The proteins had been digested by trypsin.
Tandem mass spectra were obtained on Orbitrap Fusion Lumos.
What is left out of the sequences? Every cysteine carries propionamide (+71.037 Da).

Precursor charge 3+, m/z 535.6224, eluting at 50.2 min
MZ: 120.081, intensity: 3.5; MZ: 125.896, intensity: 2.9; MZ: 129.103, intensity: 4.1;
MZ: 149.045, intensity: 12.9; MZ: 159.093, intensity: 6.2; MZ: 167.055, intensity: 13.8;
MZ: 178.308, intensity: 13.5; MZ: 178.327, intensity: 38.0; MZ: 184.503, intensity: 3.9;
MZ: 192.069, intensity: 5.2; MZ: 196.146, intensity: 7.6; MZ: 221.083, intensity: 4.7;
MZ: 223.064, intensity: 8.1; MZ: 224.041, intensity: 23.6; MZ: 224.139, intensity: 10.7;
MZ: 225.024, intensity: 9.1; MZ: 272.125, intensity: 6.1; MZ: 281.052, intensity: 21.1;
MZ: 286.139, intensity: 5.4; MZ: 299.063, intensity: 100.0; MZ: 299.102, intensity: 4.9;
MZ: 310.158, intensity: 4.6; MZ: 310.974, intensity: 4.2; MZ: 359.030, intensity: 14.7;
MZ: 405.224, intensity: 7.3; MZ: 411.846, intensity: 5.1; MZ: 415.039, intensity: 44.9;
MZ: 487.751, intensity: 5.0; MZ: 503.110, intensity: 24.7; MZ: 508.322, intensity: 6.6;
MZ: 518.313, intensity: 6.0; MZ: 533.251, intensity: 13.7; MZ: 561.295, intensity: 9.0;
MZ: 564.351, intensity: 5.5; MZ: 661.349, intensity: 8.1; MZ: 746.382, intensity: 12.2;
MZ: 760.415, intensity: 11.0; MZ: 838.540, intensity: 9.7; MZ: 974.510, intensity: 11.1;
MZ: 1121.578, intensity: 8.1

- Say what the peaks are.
  y4 = 533.251 | y5 = 661.349 | y6 = 760.415 | y8 = 974.510 | y8(2+) = 487.751 | y9 = 1121.578 | y9(2+) = 561.295 | b3 = 286.139 | b7 = 746.382 | F immonium = 120.081

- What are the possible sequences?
  IGDVVFDVVKPCSR, 99%

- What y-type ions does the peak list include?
  y4, y5, y6, y8 and y9.